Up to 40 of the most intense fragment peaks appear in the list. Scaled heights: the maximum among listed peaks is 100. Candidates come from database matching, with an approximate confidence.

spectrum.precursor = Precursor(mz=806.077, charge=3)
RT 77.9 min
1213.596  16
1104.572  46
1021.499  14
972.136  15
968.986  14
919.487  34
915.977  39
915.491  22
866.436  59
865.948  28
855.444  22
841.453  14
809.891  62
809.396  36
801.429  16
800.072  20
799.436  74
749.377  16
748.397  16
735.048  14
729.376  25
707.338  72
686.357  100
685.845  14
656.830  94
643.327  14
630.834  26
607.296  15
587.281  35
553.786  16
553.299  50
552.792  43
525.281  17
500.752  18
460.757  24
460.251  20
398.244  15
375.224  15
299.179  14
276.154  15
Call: no peptide assigned
Observed mass: 2415.209 Da

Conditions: Digestion was done with trypsin. Mass spectrometer used: timsTOF Pro.